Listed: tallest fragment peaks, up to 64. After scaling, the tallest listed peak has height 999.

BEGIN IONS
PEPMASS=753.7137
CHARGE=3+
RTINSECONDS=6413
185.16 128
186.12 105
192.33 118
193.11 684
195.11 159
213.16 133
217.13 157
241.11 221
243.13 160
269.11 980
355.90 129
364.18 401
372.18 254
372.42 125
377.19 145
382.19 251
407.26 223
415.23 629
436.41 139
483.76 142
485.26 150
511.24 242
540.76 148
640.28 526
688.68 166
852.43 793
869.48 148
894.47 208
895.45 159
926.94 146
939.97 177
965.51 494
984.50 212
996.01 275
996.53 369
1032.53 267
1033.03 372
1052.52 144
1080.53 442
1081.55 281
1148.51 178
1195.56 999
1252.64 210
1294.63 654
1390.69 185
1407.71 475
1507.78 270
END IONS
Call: HMIEEIVLVDDASERDFLK, very strong, 99%
PTMs: none; Theoretical neutral mass: 2258.1253 Da; Bond coverage: 12 of 18; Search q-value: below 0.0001; Protein match: Polypeptide N-acetylgalactosaminyltransferase 1 (GALNT1, Q10472); Location: 146-164; Organism: Homo sapiens
Fragment ions: 185.16 -> int. IV-CO; 213.16 -> int. IV; 241.11 -> a(2)+; 243.13 -> int. IE; 269.11 -> b(2)+; 364.18 -> b(3)-H2O+; 372.18 -> int. IEE; 377.19 -> b(6)++; 382.19 -> b(3)+; 407.26 -> y(3)+; 485.26 -> int. IEEI; 511.24 -> b(4)+; 640.28 -> b(5)+; 852.43 -> b(7)+; 894.47 -> y(7)+; 926.94 -> b(16)++; 965.51 -> b(8)+; 996.01 -> y(17)++; 1080.53 -> y(9)+; 1195.56 -> y(10)+; 1294.63 -> b(11)+; 1390.69 -> y(12)-NH3+; 1407.71 -> y(12)+

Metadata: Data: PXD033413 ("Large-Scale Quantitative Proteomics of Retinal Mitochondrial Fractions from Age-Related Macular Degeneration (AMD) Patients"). The sample material stems from Homo sapiens. Sample details: material: retinal pigment epithelium, organelle-enriched fraction; clinical group: early AMD (Minnesota Grading System stage 2). Proteolytic enzyme: trypsin. The peptides were measured on Orbitrap Fusion Lumos.